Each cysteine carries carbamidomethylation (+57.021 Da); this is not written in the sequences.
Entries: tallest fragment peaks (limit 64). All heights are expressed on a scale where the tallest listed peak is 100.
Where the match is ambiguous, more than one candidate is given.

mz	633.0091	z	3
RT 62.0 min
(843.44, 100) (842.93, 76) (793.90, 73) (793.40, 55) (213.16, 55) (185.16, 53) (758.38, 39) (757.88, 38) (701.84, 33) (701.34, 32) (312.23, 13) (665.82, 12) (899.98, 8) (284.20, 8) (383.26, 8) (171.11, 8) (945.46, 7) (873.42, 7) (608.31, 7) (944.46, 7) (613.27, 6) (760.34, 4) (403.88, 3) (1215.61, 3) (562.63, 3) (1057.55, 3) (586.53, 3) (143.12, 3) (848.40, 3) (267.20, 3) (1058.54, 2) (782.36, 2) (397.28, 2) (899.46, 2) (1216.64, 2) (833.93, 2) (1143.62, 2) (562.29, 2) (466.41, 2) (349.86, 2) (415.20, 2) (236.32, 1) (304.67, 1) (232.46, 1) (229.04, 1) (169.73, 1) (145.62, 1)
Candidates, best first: {"VLVALADGTLAIFHRGED": "99%"}
Formula: C85H137N23O26
Calculated monoisotopic mass: 1896.0105 Da
Mass error: -2.7 ppm
Source protein: C-Jun-amino-terminal kinase-interacting protein 3 (MAPK8IP3, Q9UPT6)
Location: 1012-1029
Protein's organism: Homo sapiens
Order taken from the database: G8-T9, H14-D18
Ions assigned: y16^2 iso1 843.44; y16^2 842.93; y15^2 iso1 793.90; y15^2 793.40; b2 213.16; a2 185.16; y14^2 iso1 758.38; y14^2 757.88; y13^2 iso1 701.84; y13^2 701.34; b3 312.23; y12^2 665.82; int(LVA) 284.20; b4 383.26; int(VA) 171.11; y8 iso1 945.46; y7 873.42; y11^2 608.31; y8 944.46; y5 613.27; y6 760.34; y11 1215.61; y16^3 iso1 562.63; y9 1057.55; int(VA-CO) 143.12; int(LVAL) 397.28; y17^2 899.46; y16-H2O^2 833.93; y16^3 562.29

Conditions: Sample origin: Homo sapiens. The data were collected using HCD fragmentation.